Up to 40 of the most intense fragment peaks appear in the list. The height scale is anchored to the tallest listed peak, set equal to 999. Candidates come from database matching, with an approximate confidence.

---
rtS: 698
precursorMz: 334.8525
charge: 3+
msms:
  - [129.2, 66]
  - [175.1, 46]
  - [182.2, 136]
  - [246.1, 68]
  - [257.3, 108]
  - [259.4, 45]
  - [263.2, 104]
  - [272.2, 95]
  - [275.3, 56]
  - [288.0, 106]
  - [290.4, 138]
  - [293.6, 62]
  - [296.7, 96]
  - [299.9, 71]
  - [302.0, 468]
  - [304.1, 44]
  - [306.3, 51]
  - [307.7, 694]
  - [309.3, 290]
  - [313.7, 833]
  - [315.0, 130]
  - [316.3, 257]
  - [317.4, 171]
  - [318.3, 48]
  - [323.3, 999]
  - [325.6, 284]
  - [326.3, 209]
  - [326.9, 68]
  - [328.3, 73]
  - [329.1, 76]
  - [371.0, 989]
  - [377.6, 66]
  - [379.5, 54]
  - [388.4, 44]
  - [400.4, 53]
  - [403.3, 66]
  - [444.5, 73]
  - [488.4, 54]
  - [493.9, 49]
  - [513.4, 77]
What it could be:
#1 DM[+15.9949]AGVLKPR	0.99
Chemical formula: C42H75N13O13S | Precursor error: +2.9 ppm | Explained intensity: 33% | Bond coverage: 6 of 8 | Precursor neutral mass: 1001.536 Da
Identified fragments:
175.1 → y1
257.3 → y4^2
263.2 → b2
272.2 → y2
296.7 → y8^3
302.0 → b6^2
306.3 → a3
316.3 → b3-H2O
371.0 → y7^2
400.4 → y3
444.5 → y8^2
513.4 → y4

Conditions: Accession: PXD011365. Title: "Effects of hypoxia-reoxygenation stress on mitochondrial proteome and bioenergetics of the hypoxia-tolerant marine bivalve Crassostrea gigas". Biological source: Magallana gigas. Sample conditions: material: gill mitochondria. Protein digestion was performed with trypsin. Fragmentation was done with CID. Low-resolution MS/MS; allow 0.5 m/z on fragment masses.